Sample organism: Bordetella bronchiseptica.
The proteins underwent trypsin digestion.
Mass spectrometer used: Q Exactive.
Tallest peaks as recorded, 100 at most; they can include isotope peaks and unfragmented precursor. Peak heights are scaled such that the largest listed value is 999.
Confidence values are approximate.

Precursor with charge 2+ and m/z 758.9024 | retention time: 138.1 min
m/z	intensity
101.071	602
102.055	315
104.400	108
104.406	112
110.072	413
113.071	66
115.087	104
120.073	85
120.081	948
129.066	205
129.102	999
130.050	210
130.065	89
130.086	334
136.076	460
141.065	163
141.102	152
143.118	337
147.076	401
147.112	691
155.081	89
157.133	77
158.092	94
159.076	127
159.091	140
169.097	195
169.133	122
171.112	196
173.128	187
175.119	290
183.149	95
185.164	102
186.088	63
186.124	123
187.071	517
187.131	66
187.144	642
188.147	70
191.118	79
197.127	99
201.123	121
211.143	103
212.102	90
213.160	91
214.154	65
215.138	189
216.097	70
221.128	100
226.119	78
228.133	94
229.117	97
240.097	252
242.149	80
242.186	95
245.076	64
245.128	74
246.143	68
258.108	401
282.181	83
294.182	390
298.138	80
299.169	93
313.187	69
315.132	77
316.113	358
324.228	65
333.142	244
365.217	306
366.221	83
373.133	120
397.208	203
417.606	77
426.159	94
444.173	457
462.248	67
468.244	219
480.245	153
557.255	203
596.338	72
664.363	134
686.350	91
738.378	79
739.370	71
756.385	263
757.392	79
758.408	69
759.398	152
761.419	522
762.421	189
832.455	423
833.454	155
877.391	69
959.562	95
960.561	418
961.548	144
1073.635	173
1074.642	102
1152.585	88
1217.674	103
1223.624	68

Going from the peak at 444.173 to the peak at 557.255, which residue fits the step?
Gap 113.082: leucine or isoleucine (L/I), residue mass 113.084.

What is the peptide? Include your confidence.
* ADEQLKAPALDAFK 99%

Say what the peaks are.
mz,ion
147.112,y1
294.182,y2
365.217,y3
480.245,y4
664.363,y6
761.419,y7
832.455,y8
1073.635,y10
187.071,b2
316.113,b3
444.173,b4
557.255,b5
756.385,b7
1152.585,b11
1223.624,b12
129.102,y1-18
130.086,y1-17
426.159,b4-18
738.378,b7-18
159.076,a2
282.181,internal PAL
373.133,internal DEQ
397.208,internal PALD
468.244,internal PALDA
101.071,imm. Q
102.055,imm. E
120.081,imm. F
366.221,y3 13C
757.392,b7 13C
762.421,y7 13C
833.454,y8 13C
1074.642,y10 13C

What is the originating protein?
Pyruvate dehydrogenase E1 component (aceE, A0ABR4RFW5), residues 480 to 493.

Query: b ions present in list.
b2, b3, b4, b5, b7, b11 and b12.